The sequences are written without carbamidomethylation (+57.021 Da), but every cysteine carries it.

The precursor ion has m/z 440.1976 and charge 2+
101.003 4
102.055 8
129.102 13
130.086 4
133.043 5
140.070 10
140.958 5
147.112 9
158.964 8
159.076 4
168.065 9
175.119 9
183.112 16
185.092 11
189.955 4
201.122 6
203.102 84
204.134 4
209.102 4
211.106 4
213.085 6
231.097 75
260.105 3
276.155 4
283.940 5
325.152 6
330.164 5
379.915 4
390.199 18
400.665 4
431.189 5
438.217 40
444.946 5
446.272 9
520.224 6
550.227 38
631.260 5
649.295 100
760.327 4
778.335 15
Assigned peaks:
* 147.112 = y1 +K
* 276.155 = y2 +E
* 390.199 = y4 +GG
* 550.227 = y5 +C
* 649.295 = y6 +V
* 325.152 = y6 2+
* 778.335 = y7 +E
* 231.097 = b2 +TE
* 330.164 = b3 +V
* 129.102 = y1-H2O
* 130.086 = y1-NH3
* 760.327 = y7-H2O
* 213.085 = b2-H2O
* 203.102 = a2
* 431.189 = prec-H2O 2+
* 260.105 = VC internal
* 102.055 = immonium E
* 133.043 = immonium C(cam)
Call: TEVCGGEK
Certainty: 0.99
Mods: only the fixed ones
Error: +0.3 ppm
Matched intensity: 69%
Protein match: Insulin-like growth factor 1 receptor (IGF1R, P08069)

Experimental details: This sample is of Homo sapiens origin. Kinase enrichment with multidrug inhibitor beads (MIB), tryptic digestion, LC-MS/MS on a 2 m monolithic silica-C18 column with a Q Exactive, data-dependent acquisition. Conditions of this sample: extract: multidrug inhibitor bead kinase enrichment; method: 2 m monolithic silica-C18 column, Q Exactive. The proteins had been digested by trypsin. The technique used to fragment the peptides was HCD.